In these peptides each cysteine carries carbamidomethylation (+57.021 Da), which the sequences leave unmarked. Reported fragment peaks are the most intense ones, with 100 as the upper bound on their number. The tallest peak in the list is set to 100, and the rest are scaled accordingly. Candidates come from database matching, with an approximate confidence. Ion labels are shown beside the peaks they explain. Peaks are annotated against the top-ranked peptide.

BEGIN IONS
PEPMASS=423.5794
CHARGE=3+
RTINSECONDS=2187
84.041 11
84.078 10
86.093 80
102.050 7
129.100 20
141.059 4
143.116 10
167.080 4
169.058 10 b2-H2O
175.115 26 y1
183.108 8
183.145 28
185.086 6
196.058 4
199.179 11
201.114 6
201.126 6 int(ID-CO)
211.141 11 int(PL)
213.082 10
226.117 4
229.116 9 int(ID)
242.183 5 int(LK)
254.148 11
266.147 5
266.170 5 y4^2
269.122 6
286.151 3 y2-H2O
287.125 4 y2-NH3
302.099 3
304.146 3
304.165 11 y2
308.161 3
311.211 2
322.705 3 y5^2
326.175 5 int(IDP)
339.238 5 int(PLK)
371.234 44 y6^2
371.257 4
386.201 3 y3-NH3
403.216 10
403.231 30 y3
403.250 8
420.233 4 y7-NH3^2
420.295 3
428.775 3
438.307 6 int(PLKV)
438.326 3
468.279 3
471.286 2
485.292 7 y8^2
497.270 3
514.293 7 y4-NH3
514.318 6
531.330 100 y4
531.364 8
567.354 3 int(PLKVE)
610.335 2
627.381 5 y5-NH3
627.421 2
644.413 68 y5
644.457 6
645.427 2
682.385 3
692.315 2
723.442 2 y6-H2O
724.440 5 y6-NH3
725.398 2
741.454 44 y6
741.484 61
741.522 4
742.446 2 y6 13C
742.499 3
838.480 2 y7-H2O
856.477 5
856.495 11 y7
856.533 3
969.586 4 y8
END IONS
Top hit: EGIIDPLKVER 99%
Modified residues: none; Chemical formula: C56H97N15O18; Bond coverage: 8 of 10; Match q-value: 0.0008; Protein: Chaperonin GroEL (groEL, P42383); Neutral mass: 1267.716 Da; Residues the ladder does not order: E1-I3

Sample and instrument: Experimental condition: organism: Helicobacter pylori. Cleaved with trypsin.